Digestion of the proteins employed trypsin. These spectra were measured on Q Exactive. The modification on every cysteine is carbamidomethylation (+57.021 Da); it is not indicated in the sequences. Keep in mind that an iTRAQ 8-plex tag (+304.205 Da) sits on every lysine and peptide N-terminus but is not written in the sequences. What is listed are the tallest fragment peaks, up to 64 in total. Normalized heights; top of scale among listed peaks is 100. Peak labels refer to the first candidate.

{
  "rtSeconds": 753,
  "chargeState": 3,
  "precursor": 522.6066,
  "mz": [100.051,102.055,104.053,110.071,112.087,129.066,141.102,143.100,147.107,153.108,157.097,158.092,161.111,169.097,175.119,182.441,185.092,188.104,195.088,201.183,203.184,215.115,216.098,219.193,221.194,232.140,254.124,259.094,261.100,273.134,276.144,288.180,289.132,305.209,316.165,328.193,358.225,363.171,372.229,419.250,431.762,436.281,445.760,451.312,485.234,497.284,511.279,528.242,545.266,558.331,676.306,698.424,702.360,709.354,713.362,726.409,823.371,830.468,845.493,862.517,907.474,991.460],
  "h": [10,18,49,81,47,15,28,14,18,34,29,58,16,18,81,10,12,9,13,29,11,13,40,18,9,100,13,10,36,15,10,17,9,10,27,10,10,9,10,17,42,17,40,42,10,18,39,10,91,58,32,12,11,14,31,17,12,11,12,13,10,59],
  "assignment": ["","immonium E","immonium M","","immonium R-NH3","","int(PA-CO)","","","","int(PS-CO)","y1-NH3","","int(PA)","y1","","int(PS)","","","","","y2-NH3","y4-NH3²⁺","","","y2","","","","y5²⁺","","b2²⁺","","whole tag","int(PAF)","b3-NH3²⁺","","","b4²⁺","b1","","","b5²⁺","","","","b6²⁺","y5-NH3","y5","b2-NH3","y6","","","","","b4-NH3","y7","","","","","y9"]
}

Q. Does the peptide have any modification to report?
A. No, there is none to report.

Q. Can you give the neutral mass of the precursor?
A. First m/z − 1.00728, then × 3: 1564.798 Da.

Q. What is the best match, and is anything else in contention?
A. NRPAFMPSEGR, probability 0.90

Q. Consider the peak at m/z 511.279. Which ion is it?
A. The signal at m/z 511.279 corresponds to b6²⁺, namely the first 6 residues (NRPAFM), charge 2+.

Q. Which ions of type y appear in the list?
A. y1, y2, y5, y6, y7 and y9.

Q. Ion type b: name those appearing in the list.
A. b1, b2, b4, b5 and b6.